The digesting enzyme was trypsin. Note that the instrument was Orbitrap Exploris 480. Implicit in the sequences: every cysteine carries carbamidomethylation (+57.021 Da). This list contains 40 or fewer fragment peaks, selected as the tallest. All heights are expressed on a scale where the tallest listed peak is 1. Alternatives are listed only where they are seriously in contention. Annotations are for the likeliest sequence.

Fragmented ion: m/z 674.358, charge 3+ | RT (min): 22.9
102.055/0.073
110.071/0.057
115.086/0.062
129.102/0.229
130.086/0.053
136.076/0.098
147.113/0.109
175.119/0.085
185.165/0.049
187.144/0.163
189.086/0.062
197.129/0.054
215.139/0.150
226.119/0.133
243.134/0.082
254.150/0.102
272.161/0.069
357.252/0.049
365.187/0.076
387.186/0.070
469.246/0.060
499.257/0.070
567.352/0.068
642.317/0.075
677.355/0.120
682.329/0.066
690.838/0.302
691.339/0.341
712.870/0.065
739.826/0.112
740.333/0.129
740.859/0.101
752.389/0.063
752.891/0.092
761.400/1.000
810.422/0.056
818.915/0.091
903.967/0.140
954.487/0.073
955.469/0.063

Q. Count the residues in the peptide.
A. Peptide length = 19 residues.

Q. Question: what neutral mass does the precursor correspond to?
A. 2020.052 Da = 3 × (m/z − 1.00728).

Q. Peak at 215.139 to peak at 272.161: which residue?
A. The distance between the peaks is 57.022, which fits the residue mass of glycine (G), 57.021.

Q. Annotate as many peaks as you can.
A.
mz,ion
175.12,y1+
567.35,y4+
677.36,y12++
712.87,y13++
761.40,y14++
818.92,y15++
903.97,y17++
954.49,y18++
215.14,b2+
272.16,b3+
752.39,y14-H2O++
752.89,y14-NH3++
197.13,b2-H2O+
254.15,b3-H2O+
187.14,a2+
226.12,int PAG
387.19,int TGLD
102.06,imm(E)
110.07,imm(H)

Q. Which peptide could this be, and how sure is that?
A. ITGLDPAGPLFEGADVHRR
Match confidence: secure, 99%

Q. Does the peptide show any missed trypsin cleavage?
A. 1 missed: after R18.

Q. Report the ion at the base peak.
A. At m/z 761.400 the ion is y14++, which denotes the last 14 residues (PAGPLFEGADVHRR), charge 2+.

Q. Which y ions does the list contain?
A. y1, y4, y12, y13, y14, y15, y17 and y18.